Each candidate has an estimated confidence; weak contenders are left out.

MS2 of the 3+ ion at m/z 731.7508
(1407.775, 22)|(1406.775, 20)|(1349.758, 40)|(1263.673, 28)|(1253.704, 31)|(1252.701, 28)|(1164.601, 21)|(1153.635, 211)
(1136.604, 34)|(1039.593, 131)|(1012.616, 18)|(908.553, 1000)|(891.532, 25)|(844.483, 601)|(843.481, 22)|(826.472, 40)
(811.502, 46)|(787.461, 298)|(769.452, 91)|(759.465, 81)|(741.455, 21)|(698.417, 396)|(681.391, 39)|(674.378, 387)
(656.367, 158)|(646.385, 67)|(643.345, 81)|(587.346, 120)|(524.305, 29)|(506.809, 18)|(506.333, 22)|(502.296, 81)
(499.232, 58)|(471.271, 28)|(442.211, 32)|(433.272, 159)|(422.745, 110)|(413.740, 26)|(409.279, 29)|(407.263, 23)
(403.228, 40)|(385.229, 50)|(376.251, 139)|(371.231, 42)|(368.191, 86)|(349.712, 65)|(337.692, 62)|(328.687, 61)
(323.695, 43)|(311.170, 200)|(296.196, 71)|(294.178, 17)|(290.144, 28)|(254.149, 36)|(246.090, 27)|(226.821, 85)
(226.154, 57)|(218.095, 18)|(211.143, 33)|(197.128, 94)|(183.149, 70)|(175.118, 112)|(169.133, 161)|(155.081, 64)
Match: (+304.21)-AGPGSLGPVNMPIPVVIDR
P(correct): 99%
PTMs: a TMTpro tag on the N-terminus
Formula: C92[13C]7H166N24[15N]2O27S
Backbone bonds with an ion: 16 of 18
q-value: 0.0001
Peak labels:
155.081,internal-GP
169.133,internal-PV-28
175.118,y1
183.149,internal-PI-28
197.128,internal-PV
211.143,internal-PI
218.095,internal-NM-28
246.090,internal-NM
254.149,internal-GPV
290.144,y2
296.196,internal-PVV
311.170,internal-PVN
349.712,y6^2
368.191,internal-GPVN
376.251,b1
403.228,y3
407.263,internal-PIPV
409.279,internal-IPVV
433.272,b2
442.211,internal-PVNM
502.296,y4
506.333,internal-PIPVV
524.305,internal-PVVID
587.346,b4
646.385,a5
656.367,b5-18
674.378,b5
681.391,y6-17
698.417,y6
759.465,a6
769.452,b6-18
787.461,b6
811.502,y7
826.472,b7-18
844.483,b7
891.532,y8-17
908.553,y8
1039.593,y9
1136.604,y10-17
1153.635,y10
1252.701,y11
1253.704,y11 13C
1349.758,y12
1406.775,y13
1407.775,y13 13C

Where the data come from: Digested with trypsin. Instrument: Orbitrap Fusion Lumos.